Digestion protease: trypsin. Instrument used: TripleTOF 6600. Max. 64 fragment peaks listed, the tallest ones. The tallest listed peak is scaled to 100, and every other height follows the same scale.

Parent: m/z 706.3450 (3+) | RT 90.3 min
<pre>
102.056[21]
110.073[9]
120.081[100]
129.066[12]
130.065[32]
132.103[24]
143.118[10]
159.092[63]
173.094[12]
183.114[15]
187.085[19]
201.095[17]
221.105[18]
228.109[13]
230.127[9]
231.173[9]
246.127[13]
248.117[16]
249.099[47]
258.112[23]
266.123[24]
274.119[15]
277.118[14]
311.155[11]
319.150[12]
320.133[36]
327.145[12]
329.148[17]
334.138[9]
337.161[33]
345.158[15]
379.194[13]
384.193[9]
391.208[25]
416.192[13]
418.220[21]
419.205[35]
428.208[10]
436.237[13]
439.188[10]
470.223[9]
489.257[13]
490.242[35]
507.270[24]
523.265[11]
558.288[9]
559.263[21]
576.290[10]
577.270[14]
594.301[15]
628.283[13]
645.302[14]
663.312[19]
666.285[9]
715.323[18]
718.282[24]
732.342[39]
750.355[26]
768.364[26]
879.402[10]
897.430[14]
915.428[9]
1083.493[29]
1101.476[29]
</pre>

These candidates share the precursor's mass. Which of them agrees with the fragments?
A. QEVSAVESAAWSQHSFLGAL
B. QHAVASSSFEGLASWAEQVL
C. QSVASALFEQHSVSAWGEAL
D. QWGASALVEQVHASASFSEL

Candidate B, QHAVASSSFEGLASWAEQVL. Count of matched b and y ions: 2 for A, 10 for B, 1 for C and 1 for D.

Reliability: 99%
Explained peaks:
102.056 → immonium E
110.073 → immonium H
120.081 → immonium F
132.103 → y1
159.092 → immonium W
231.173 → y2
248.117 → b2-H2O
249.099 → b2-NH3
266.123 → b2
274.119 → SW internal
277.118 → FE internal
319.150 → b3-H2O
320.133 → b3-NH3
327.145 → ASW-H2O internal
329.148 → AEQ internal
334.138 → FEG internal
337.161 → b3
345.158 → ASW internal
416.192 → ASWA internal
418.220 → b4-H2O
419.205 → b4-NH3
436.237 → b4
489.257 → b5-H2O
490.242 → b5-NH3
507.270 → b5
576.290 → b6-H2O
577.270 → b6-NH3
594.301 → b6
663.312 → b7-H2O
750.355 → b8-H2O
768.364 → b8
897.430 → b9-H2O
915.428 → b9
1083.493 → b11-H2O
1101.476 → b11